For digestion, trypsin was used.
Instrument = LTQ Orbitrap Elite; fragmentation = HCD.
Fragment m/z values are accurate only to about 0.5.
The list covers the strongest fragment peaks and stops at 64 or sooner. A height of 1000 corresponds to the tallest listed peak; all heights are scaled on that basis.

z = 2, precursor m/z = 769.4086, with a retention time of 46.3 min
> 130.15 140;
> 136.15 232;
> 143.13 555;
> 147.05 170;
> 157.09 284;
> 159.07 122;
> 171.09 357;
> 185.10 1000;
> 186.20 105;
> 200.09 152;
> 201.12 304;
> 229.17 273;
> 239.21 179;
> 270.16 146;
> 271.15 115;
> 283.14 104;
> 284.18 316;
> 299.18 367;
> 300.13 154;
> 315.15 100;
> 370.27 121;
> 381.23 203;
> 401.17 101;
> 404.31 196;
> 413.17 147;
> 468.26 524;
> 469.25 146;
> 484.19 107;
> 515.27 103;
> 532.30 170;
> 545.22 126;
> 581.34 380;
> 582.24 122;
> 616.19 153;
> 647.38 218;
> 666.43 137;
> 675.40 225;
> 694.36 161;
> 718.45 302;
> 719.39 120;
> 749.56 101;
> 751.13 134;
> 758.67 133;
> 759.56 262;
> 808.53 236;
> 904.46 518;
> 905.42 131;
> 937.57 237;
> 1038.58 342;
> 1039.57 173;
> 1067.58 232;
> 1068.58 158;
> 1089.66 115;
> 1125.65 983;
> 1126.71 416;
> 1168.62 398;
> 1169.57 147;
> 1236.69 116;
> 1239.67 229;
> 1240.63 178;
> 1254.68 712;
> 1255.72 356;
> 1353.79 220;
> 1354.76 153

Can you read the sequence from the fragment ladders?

At charge 2+, a precursor m/z of 769.4086 gives a neutral mass of 1536.803 Da.

y-ion series, C-terminus onward, starting at 19.018 (water plus a proton):
y1 147.05: +128.03 = K/Q
y(n) 381.23: +234.18 = residues not identified by this step
y(n) 468.26: +87.03 = S
y(n) 581.34: +113.08 = L/I
y(n) 694.36: +113.02 = L/I
y(n) 808.53: +114.17 = N
y(n) 937.57: +129.04 = E
y(n) 1038.58: +101.01 = T
y(n) 1125.65: +87.07 = S
y(n) 1254.68: +129.03 = E
y(n) 1353.79: +99.11 = V
End of the y ladder to MH+: 184.02 = a gap (could be A + L/I, or P + S, in either order)

The b series is read from the N-terminus and starts from a proton (1.007):
b2 185.10: +184.09 = a gap (could be A + L/I, or P + S, in either order)
b3 284.18: +99.08 = V
b4 413.17: +128.99 = E

Partial sequence: <184.09>VESTENLLS<234.18>(K/Q). Any L could be I.

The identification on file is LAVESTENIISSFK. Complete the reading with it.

The gap of 184.09 is LA, calculated 184.121.
The gap of 234.18 is SF, calculated 234.100.
The peptide's calculated mass is 1536.804 Da.

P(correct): 99%
Assignments: 147.05 y(1); 381.23 y(3); 468.26 y(4); 581.34 y(5); 694.36 y(6); 808.53 y(7); 937.57 y(8); 1038.58 y(9); 1125.65 y(10); 1254.68 y(11); 1353.79 y(12); 185.10 b(2); 284.18 b(3); 413.17 b(4); 130.15 y(1)-NH3; 1236.69 y(11)-H2O; 157.09 a(2); 469.25 y(4) M+1; 582.24 y(5) M+1; 1039.57 y(9) M+1; 1126.71 y(10) M+1; 1255.72 y(11) M+1; 1354.76 y(12) M+1